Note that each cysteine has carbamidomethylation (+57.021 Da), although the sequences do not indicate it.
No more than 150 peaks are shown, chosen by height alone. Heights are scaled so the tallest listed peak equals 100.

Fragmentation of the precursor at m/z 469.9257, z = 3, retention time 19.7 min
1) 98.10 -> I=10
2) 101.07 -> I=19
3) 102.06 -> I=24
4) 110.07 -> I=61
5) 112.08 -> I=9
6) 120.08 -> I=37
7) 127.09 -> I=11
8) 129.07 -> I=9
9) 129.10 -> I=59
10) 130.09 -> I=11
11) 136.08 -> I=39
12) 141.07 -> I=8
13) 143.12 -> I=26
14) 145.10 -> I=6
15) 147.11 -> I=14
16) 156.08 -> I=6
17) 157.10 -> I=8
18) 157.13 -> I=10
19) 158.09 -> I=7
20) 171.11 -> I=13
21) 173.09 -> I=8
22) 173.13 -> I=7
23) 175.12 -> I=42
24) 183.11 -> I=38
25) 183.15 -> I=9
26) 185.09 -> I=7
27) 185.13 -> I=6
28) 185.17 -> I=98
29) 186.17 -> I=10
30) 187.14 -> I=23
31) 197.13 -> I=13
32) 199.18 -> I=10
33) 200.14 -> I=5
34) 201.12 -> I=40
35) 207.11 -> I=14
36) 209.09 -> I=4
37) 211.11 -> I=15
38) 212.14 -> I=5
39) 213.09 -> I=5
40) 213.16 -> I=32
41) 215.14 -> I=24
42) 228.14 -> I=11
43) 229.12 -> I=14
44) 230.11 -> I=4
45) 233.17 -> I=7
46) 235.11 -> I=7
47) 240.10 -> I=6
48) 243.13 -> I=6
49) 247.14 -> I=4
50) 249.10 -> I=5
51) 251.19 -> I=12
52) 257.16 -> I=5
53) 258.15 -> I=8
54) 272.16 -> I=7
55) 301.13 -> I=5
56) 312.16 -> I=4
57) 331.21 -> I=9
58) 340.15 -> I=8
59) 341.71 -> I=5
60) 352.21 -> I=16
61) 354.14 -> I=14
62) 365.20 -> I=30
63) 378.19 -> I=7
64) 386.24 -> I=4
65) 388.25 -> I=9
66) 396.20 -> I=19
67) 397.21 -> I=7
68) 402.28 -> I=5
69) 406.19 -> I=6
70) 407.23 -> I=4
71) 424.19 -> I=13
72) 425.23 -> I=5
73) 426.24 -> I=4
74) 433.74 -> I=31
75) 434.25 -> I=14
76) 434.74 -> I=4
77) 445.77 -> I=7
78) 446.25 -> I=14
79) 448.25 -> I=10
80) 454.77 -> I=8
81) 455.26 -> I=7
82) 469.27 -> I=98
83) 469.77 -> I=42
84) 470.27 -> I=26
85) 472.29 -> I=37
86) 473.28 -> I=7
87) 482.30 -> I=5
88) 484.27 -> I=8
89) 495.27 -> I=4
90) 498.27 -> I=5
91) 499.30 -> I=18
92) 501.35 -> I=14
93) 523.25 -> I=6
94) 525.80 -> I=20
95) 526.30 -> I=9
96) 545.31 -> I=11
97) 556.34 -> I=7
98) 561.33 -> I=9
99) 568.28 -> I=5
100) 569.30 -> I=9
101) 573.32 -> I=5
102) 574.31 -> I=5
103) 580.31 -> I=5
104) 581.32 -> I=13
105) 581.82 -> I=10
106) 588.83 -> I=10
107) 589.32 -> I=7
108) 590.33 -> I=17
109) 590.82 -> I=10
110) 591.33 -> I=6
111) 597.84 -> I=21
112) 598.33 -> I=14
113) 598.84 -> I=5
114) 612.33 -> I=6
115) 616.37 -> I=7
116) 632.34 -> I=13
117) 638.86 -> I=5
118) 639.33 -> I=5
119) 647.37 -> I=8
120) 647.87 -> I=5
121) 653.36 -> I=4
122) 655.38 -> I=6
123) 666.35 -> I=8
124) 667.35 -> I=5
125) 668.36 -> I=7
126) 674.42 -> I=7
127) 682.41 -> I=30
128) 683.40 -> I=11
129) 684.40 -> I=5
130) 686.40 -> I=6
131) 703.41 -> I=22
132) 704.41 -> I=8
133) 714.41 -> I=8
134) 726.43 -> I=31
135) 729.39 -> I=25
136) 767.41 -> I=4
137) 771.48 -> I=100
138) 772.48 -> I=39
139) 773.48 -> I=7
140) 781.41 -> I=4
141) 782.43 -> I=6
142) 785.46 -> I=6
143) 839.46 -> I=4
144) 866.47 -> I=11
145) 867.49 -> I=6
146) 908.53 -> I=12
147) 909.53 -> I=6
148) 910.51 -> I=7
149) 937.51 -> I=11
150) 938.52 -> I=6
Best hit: EVEIAYSDVAK[Dimethyl]R
Certainty: 0.85
Close rivals: none of these (confidence 0.15)
PTMs: dimethylation on K11
Molecular formula: C62H102N16O21
Calculated monoisotopic mass: 1406.7405 Da
Matched intensity: 19%
Cleavages seen: 9 of 11
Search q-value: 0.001
Protein match: Chloride intracellular channel protein 4 (CLIC4, Q9Y696)
Residues the ladder does not order: E1-V2, A10-K11
Annotated peaks:
a1 102.06
imm. Y 136.08
y1-NH3 158.09
y1 175.12
a2 201.12
b2-H2O 211.11
b2 229.12
b3-H2O 340.15
y6^2+ 352.21
y3 402.28
y7-NH3^2+ 425.23
y7^2+ 433.74
y7^2+ isotope 434.25
y4 501.35
y9^2+ 525.80
y10-H2O^2+ 581.32
y10^2+ 590.33
y10^2+ isotope 590.82
y10^2+ 2nd isotope 591.33
y5 616.37
y6 703.41
y6 isotope 704.41
y7 866.47
y8 937.51
y8 isotope 938.52

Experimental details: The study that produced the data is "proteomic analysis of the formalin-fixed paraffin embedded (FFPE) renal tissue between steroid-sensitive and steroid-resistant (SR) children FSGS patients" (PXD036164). Biological source: Homo sapiens. Recorded for this sample: material: kidney biopsy, formalin-fixed paraffin-embedded; clinical group: focal segmental glomerulosclerosis (children). Protease for the digest: trypsin. MS2 spectra: HCD, acquired on Q Exactive HF.